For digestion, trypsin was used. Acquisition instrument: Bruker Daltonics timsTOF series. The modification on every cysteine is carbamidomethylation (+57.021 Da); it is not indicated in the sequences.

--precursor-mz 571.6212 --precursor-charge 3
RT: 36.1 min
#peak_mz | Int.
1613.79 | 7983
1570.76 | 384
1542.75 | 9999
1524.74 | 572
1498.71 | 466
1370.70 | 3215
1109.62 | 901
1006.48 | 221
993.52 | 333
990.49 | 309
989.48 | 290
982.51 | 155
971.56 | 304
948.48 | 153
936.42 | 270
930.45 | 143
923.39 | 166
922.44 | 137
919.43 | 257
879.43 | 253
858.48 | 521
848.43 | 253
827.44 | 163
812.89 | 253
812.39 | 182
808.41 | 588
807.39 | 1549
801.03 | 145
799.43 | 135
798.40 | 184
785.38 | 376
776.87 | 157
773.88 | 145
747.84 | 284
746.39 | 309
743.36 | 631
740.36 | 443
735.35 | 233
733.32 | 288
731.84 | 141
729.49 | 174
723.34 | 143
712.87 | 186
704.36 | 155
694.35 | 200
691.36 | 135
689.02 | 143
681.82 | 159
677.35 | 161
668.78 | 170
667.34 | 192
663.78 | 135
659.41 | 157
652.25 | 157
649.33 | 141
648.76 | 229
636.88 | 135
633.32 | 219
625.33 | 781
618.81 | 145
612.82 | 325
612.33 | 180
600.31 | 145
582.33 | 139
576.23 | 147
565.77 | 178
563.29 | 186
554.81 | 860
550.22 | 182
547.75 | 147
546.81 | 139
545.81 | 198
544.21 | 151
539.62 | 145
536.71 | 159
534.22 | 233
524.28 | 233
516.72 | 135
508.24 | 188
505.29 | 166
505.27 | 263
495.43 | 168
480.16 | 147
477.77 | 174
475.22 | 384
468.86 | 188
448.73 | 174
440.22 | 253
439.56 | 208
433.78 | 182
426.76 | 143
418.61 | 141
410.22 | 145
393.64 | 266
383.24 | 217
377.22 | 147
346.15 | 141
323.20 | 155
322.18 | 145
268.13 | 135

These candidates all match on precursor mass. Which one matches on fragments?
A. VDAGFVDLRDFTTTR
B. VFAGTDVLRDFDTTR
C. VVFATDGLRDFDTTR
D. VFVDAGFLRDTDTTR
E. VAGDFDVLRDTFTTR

Result: E, VAGDFDVLRDTFTTR. b and y ions with a match: 9 for A, 3 for B, 4 for C, 3 for D and 13 for E.

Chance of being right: 0.99
Interpreted peaks:
* 377.22 = y3
* 440.22 = y7-NH3 2+
* 448.73 = y7 2+
* 505.27 = y8 2+
* 524.28 = y4
* 545.81 = y9-H2O 2+
* 554.81 = y9 2+
* 612.33 = y10 2+
* 625.33 = y5
* 677.35 = y11-NH3 2+
* 723.34 = y6-NH3
* 740.36 = y6
* 743.36 = y12 2+
* 798.40 = y14-H2O 2+
* 807.39 = y14 2+
* 879.43 = y7-NH3
* 1370.70 = y11
* 1524.74 = y13-H2O
* 1542.75 = y13
* 1613.79 = y14